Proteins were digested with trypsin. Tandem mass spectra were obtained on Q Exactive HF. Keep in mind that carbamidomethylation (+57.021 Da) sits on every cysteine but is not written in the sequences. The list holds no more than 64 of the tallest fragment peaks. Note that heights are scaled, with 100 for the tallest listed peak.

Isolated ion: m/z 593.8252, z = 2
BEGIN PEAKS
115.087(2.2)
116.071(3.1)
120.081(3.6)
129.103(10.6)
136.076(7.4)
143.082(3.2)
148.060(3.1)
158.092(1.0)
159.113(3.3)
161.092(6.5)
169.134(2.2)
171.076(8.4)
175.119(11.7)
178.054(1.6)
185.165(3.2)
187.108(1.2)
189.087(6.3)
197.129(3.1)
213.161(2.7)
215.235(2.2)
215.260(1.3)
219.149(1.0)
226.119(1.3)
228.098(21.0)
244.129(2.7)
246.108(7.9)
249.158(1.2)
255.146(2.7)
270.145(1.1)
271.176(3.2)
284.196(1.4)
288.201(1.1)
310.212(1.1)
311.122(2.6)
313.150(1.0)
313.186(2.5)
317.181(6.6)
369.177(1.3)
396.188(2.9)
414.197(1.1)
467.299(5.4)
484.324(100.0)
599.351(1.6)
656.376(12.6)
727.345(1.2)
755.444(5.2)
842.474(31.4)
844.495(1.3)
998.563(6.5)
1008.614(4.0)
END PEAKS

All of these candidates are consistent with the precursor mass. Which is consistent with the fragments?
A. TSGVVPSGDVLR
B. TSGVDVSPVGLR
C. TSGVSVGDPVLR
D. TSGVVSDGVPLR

Candidate C: TSGVSVGDPVLR.

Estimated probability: 0.99
What each peak is: y1 at 175.119, y2 at 288.201, y4 at 484.324, y5 at 599.351, y6 at 656.376, y7 at 755.444, y8 at 842.474, y10 at 998.563, b2 at 189.087, b3 at 246.108, y1-NH3 at 158.092, y2-NH3 at 271.176, y4-NH3 at 467.299, b2-H2O at 171.076, b3-H2O at 228.098, b5-H2O at 414.197, a2 at 161.092, internal VS-CO at 159.113, internal PV-CO at 169.134, internal VL-CO at 185.165, internal VS at 187.108, internal PV at 197.129, internal VL at 213.161, internal SGV-H2O at 226.119, internal SGV at 244.129, internal PVL at 310.212, internal VGDP at 369.177